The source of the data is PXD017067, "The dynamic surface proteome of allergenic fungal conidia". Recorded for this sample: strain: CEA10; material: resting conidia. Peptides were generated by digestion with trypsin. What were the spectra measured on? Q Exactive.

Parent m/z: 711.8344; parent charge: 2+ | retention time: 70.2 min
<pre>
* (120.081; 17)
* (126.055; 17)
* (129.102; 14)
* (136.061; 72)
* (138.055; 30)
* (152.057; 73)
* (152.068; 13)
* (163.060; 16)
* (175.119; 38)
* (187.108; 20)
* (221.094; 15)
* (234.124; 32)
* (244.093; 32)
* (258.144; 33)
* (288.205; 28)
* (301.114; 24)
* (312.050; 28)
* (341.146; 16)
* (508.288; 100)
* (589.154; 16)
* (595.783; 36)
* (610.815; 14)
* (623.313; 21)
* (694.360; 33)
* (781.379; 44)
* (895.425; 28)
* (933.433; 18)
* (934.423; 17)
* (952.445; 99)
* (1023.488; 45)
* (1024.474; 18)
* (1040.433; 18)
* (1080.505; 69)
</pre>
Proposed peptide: VDQGAGNSADGYIR
How sure: confident, 99%
PTMs: none
Calculated monoisotopic mass: 1421.6535 Da
Precursor error: +0.5 ppm
Explained intensity: 55%
Bond coverage: 9 of 13
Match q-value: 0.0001
Precursor neutral mass: 1421.654 Da
Cleavage: one end was not made by the enzyme
Assignments:
<pre>
* (120.081; 17) <unknown>
* (126.055; 17) <unknown>
* (129.102; 14) <unknown>
* (136.061; 72) <unknown>
* (138.055; 30) <unknown>
* (152.057; 73) <unknown>
* (152.068; 13) <unknown>
* (163.060; 16) <unknown>
* (175.119; 38) <y1>
* (187.108; 20) <a2>
* (221.094; 15) <int(GY)>
* (234.124; 32) <unknown>
* (244.093; 32) <int(DQ)>
* (258.144; 33) <unknown>
* (288.205; 28) <y2>
* (301.114; 24) <int(DQG)>
* (312.050; 28) <unknown>
* (341.146; 16) <unknown>
* (508.288; 100) <y4>
* (589.154; 16) <unknown>
* (595.783; 36) <y12-H2O²⁺>
* (610.815; 14) <unknown>
* (623.313; 21) <y5>
* (694.360; 33) <unknown>
* (781.379; 44) <y7>
* (895.425; 28) <y8>
* (933.433; 18) <unknown>
* (934.423; 17) <unknown>
* (952.445; 99) <y9>
* (1023.488; 45) <y10>
* (1024.474; 18) <unknown>
* (1040.433; 18) <unknown>
* (1080.505; 69) <y11>
</pre>